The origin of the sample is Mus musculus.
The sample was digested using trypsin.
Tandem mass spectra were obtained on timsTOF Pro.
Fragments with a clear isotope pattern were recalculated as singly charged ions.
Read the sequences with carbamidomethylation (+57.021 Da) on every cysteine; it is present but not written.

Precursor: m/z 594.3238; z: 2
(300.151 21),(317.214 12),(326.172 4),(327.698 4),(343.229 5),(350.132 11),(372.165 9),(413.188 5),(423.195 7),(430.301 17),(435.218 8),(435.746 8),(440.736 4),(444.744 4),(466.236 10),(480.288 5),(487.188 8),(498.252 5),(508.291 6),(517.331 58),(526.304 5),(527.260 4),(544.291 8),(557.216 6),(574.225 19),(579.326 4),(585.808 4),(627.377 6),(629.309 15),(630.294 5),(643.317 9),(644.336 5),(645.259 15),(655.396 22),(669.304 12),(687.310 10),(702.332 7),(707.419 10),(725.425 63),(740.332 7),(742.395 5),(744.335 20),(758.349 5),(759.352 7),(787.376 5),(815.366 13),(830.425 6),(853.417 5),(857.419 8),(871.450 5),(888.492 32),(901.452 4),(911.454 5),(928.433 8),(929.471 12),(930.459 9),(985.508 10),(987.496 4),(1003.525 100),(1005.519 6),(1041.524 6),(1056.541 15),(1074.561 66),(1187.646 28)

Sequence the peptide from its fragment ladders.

Precursor m/z 594.3238, charge 2+, neutral mass 1186.633 Da.

Beginning at water plus a proton (19.018), read the y ions from the C-terminus:
y? 317.214: +298.196 = a gap of unknown composition
y? 430.301: +113.087 = L/I
y? 517.331: +87.030 = S
y? 725.425: +208.094 = a gap, perhaps A + H
y? 888.492: +163.067 = Y
y? 1003.525: +115.033 = D
y? 1074.561: +71.036 = A
From: last y ion; to: whole peptide (MH+); difference: 113.08 = L/I

Reading from the N-terminal end, the b series starts at a proton (1.007):
b? 300.151: +299.144 = a gap, perhaps L/I + W
b? 758.349: +458.198 = a gap of unknown composition
b? 1041.524: +283.175 = a gap of unknown composition
Spacing between the final b ion and MH+ minus water: 128.11 = K

Between the cleavages of b 1041.524 and y 317.214, by the precursor mass: 170.09 = a gap, perhaps A + V, or G + L/I

So far the sequence reads LADY(208.094 Da)SL(170.09 Da)K, with masses in place of the unread parts. L is written for L/I.

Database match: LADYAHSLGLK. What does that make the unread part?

AH accounts for the 208.094 gap (calc. 208.096).
GL accounts for the 170.09 gap (calc. 170.106).
Whole peptide: calculated 1186.635 Da, measured 1186.633.

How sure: 99%
Fragment annotation: y3 (317.214), y4 (430.301), y5 (517.331), y6^2 (327.698), y7 (725.425), y8 (888.492), y8^2 (444.744), y9 (1003.525), y10 (1074.561), b3 (300.151), b7 (758.349), b9 (928.433), b10 (1041.524), y7-H2O (707.419), y8-NH3 (871.450), y8-H2O^2 (435.746), y9-H2O (985.508), y10-H2O (1056.541), b7-H2O (740.332), b8-H2O (853.417), parent-NH3^2 (585.808), int(ADY) (350.132), int(YAH) (372.165), int(DYAH) (487.188)